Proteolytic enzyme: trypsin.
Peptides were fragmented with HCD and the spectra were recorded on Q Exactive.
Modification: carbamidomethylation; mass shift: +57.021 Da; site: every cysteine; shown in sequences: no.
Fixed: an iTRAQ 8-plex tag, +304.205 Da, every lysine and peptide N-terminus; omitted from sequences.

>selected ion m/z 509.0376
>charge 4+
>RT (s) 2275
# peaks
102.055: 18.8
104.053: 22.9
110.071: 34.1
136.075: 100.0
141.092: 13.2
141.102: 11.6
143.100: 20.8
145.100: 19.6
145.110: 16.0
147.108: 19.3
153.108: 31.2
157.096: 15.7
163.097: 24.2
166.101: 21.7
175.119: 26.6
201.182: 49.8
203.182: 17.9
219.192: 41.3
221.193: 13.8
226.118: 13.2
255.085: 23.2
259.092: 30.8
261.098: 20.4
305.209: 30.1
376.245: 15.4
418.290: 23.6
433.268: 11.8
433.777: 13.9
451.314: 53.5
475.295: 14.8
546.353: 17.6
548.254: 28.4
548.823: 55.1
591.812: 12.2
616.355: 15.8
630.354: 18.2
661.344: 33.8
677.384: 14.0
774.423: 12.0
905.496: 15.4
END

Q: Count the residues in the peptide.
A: A total of 11 residues.

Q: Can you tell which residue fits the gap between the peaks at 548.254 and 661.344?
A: Difference 113.090, in line with leucine or isoleucine (L/I) (residue mass 113.084).

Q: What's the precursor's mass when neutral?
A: That works out to 2032.121 Da: (m/z − 1.00728) × 4.

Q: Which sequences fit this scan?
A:
1. EKTEYILNQMR, secure

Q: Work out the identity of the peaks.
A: y1 175.119 | y4 548.254 | y5 661.344 | y6 774.423 | b2++ 433.777 | b4++ 548.823 | b5++ 630.354 | b3-H2O++ 475.295 | immonium E 102.055 | immonium M 104.053 | immonium Y 136.075 | tag ion 305.209